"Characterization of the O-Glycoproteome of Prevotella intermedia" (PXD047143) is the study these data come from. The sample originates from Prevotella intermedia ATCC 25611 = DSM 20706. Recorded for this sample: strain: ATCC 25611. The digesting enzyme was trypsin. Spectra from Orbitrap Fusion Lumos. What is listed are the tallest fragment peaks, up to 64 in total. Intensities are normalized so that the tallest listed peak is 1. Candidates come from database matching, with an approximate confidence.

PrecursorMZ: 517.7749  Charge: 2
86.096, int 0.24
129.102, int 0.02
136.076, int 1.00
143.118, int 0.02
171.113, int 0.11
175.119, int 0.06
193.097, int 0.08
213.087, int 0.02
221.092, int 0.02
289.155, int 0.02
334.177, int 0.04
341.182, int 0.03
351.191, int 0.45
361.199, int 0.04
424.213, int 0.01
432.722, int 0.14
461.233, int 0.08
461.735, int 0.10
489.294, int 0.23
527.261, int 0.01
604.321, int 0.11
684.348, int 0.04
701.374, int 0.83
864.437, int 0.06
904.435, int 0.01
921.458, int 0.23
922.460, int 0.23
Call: IGYPDKWR
Conf.: confident, 99%
Calculated monoisotopic mass: 1033.5345 Da | Precursor error: +0.7 ppm | Explained intensity: 99% | Bond coverage: 7 of 7 | Precursor neutral mass: 1033.535 Da
Ion assignments:
mz,ion
86.096,L/I immonium
136.076,Y immonium
143.118,a2
171.113,b2
175.119,y1
193.097,int GY-CO
213.087,int PD
221.092,int GY
334.177,b3
341.182,int PDK
351.191,y5^2
361.199,y2
424.213,y6-NH3^2
432.722,y6^2
461.233,y7^2
461.735,y7^2 M+1
489.294,y3
527.261,int PDKW
604.321,y4
684.348,y5-NH3
701.374,y5
864.437,y6
904.435,y7-NH3
921.458,y7
922.460,y7 M+1